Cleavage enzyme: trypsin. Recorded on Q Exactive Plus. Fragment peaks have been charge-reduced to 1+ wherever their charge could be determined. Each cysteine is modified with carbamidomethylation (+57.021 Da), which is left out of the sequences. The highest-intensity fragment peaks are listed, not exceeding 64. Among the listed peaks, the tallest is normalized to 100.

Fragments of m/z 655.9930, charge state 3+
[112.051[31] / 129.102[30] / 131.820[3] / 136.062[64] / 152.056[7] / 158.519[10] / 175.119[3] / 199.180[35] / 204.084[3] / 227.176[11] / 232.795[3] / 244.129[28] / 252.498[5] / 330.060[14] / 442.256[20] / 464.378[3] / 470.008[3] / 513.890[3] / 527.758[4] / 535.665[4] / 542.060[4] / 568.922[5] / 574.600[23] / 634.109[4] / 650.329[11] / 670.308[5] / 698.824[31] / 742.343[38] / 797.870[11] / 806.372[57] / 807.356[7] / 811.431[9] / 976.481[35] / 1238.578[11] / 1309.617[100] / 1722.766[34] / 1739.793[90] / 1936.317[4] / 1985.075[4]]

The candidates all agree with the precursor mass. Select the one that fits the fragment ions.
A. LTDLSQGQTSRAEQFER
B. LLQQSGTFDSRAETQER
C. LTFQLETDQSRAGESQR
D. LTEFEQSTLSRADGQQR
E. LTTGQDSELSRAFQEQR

Answer: B

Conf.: confident
Ions assigned: 175.119 [y1], 976.481 [y8], 1238.578 [y10], 698.824 [y12(2+)], 742.343 [y13(2+)], 806.372 [y14(2+)], 1739.793 [y15], 227.176 [b2], 1722.766 [y15-NH3], 199.180 [a2]